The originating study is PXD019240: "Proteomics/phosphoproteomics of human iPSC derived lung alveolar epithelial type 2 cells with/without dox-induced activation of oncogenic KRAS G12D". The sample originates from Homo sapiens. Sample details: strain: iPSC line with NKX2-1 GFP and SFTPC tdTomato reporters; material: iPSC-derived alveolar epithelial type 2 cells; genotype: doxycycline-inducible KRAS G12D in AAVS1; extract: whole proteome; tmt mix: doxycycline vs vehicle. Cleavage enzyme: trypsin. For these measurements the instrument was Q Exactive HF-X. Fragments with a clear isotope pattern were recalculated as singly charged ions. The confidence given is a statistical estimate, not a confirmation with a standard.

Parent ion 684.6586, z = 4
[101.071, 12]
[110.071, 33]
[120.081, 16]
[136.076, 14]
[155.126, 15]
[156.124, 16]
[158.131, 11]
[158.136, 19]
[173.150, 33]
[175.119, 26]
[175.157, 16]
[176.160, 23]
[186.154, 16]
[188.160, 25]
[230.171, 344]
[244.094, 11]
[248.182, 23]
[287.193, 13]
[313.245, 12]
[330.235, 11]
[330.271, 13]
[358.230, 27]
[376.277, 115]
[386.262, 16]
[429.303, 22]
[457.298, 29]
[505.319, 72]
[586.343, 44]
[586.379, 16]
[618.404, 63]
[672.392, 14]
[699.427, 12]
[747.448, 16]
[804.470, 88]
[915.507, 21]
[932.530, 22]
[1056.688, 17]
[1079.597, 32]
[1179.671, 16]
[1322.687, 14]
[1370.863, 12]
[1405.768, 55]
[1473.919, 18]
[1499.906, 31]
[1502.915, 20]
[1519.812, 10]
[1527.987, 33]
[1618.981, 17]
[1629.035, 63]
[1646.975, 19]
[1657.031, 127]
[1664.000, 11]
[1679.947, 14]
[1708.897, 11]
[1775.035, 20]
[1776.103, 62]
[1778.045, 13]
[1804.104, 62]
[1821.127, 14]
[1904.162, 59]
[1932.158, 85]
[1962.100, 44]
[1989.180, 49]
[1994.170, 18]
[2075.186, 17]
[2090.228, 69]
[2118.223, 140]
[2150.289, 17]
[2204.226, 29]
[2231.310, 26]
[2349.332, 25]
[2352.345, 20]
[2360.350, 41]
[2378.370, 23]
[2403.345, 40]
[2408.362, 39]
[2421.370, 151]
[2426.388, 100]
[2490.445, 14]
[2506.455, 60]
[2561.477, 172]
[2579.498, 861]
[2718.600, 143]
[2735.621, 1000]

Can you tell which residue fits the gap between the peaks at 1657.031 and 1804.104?
Between the peaks lies a gap of 147.073, matching phenylalanine (F), for which the residue mass is 147.068.

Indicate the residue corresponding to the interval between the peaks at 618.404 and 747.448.
The two peaks differ by 129.044; this matches glutamate (E), residue mass 129.043.

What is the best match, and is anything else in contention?
[+229.1629]-GAVELK[+229.1629]K[+229.1629]NEFQGELEK[+229.1629]
ID confidence: 0.99

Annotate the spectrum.
| m/z | ion |
|---|---|
| 101.071 | imm Q |
| 120.081 | imm F |
| 230.171 | cleaved tag |
| 287.193 | b1 |
| 330.235 | a2 |
| 358.230 | b2 |
| 376.277 | y1 |
| 429.303 | a3 |
| 457.298 | b3 |
| 505.319 | y2 |
| 586.343 | b4 |
| 618.404 | y3 |
| 699.427 | b5 |
| 747.448 | y4 |
| 804.470 | y5 |
| 915.507 | y6-NH3 |
| 932.530 | y6 |
| 1056.688 | b6 |
| 1079.597 | y7 |
| 1322.687 | y9 |
| 1527.987 | b8 |
| 1629.035 | a9 |
| 1657.031 | b9 |
| 1679.947 | y10 |
| 1776.103 | a10 |
| 1804.104 | b10 |
| 1904.162 | a11 |
| 1932.158 | b11 |
| 1989.180 | b12 |
| 2090.228 | a13 |
| 2118.223 | b13 |
| 2150.289 | y12 |
| 2231.310 | b14 |
| 2360.350 | b15 |
| 2735.621 | precursor |